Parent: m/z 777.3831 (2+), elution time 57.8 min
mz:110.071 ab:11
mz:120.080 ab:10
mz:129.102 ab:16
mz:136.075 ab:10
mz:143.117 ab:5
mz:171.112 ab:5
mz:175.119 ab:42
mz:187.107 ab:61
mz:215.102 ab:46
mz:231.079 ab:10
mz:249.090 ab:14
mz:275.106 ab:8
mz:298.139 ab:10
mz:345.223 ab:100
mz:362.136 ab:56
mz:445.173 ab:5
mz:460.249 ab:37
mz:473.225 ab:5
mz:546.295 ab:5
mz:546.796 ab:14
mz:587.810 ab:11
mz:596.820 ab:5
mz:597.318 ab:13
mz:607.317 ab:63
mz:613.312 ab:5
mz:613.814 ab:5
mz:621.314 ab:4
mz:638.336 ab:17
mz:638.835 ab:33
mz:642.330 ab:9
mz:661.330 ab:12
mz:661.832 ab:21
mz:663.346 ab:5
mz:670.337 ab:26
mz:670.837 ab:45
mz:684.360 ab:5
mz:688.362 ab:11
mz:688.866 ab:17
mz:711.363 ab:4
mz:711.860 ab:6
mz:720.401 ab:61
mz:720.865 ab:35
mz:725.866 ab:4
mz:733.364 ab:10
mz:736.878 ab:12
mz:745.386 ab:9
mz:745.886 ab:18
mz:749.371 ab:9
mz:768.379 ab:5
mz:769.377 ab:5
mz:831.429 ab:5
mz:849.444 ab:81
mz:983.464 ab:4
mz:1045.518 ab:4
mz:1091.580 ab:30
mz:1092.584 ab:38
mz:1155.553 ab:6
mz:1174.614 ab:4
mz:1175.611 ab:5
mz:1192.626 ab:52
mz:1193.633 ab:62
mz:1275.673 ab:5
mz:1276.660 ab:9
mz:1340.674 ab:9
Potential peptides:
* DVM[Oxidation]TK[GG]ELFDGLR (prob. 99%)
Mods: oxidation on M3 and a diglycine remnant of ubiquitin on K5 | Backbone bonds with an ion: 9 of 11 | Protein: E3 ubiquitin-protein ligase RNF213 (Rnf213, E9Q555) | Protein's organism: Mus musculus | Stretches of unproven order: D1-V2, G10-L11
Interpreted peaks: 345.223 [y3], 849.444 [y7], 607.317 [y5], 1193.633 [y9 isotope], 720.401 [y6], 187.107 [a2], 362.136 [b3], 1192.626 [y9], 215.102 [b2], 175.119 [y1], 1092.584 [y8 isotope], 460.249 [y4], 1091.580 [y8], 670.337 [y10++], 638.336 [y10-CH4SO++], 249.090 [internal-M[Oxidation]T], 661.330 [y10-H2O++], 587.810 [y9-H2O++], 120.080 [F immonium], 298.139 [b3-CH4SO], 231.079 [internal-M[Oxidation]T-H2O], 745.386 [p-CH4SO++], 711.860 [y11-NH3++ isotope], 143.117 [internal-GL-CO], 171.112 [internal-GL], 596.820 [y9++], 768.379 [p-H2O++], 546.295 [y8++], 445.173 [b4-H2O], 831.429 [y7-H2O], 1175.611 [y9-NH3], 711.363 [y11-NH3++], 1174.614 [y9-H2O]

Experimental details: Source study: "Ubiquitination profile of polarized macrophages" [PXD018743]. Organism(s): Mus musculus. Sample conditions: material: macrophages; treatment: lipopolysaccharide; extract: K-ε-GG ubiquitin remnant peptide enrichment. Proteolysis: trypsin. Instrument: Q Exactive (fragmentation by HCD).